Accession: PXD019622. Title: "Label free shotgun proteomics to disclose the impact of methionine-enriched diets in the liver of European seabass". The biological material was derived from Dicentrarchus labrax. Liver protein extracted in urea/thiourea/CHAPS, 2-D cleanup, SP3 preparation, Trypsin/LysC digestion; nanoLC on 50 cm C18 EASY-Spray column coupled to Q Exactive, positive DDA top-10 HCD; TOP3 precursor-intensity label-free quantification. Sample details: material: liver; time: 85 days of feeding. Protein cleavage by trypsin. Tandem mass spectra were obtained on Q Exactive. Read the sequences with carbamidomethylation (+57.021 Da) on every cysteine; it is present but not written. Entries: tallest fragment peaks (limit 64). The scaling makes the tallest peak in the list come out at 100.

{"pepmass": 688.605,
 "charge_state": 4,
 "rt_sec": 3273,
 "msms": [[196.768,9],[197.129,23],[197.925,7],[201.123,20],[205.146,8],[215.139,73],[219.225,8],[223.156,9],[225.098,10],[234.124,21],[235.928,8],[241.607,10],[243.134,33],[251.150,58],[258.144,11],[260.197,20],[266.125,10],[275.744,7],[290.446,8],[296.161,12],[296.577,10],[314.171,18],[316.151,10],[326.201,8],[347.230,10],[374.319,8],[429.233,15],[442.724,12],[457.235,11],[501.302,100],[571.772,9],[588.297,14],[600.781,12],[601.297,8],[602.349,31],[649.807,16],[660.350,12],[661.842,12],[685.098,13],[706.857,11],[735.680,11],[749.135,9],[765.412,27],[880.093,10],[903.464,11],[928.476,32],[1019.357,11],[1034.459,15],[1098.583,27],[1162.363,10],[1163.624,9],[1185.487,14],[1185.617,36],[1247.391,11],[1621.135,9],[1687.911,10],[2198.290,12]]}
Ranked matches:
1) ELAVHQSGHNSGVIHSGIYYTPGSLK - high, 90%
Formula: C122H187N35O38 | Monoisotopic mass: 2750.3776 Da | Intensity explained: 63% | Bond coverage: 11 of 25 | Source protein: L-2-hydroxyglutarate dehydrogenase, mitochondrial (l2hgdh, A0A8C4IQ18) | Protein positions: 97-122 | Organism: Dicentrarchus labrax | Stretches of unproven order: E1-L2, V4-I14, G17-I18, P22-G23, L25-K26
Matched peaks: 201.123 int SL, 215.139 a2, 223.156 int IH-CO, 225.098 int HS, 243.134 b2, 251.150 int IH, 258.144 int SGI, 260.197 y2, 266.125 int HQ, 296.161 b3-H2O, 314.171 b3, 347.230 y3, 501.302 y5, 571.772 b11-H2O^2+, 602.349 y6, 649.807 b13-H2O^2+, 660.350 b6-H2O, 661.842 y12^2+, 706.857 b14-NH3^2+, 765.412 y7, 903.464 b18-H2O^2+, 928.476 y8, 1098.583 y10, 1185.617 y11